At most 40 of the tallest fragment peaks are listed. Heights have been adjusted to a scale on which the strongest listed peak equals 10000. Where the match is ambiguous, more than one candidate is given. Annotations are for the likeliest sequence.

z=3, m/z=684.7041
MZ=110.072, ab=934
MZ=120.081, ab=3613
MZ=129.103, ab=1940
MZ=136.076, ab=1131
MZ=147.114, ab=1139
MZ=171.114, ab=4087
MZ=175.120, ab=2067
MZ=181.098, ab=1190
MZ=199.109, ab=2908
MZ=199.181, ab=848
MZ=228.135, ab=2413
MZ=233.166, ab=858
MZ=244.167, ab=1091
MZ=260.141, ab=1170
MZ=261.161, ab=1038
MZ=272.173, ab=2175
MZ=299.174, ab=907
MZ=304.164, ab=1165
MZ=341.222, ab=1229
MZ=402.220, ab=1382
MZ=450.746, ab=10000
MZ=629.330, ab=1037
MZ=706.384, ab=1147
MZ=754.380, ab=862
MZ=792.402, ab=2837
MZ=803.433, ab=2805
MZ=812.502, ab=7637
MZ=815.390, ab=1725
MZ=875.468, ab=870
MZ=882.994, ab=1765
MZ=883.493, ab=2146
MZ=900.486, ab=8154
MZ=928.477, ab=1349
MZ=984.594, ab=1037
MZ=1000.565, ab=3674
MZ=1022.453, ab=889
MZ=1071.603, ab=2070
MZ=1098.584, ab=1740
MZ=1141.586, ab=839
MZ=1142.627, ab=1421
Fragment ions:
mz,ion
175.12,y1
260.14,a2
882.99,y17^2+
883.49,y17^2+ isotope
984.59,y9
Peptide: TWGGRPENVAAAQEALLLR
Conf.: low, 60%
Competing matches: anything else [low, 40%]
Precursor neutral mass: 2051.090 Da
Likely also present: AGVAAGMPVVGLATR [z=2] - b3 228.14, b4 299.17, y8 812.50, y10 1000.57, y11 1071.60, y12 1142.63

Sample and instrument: Protease for the digest: trypsin. Precursor fragmentation: HCD.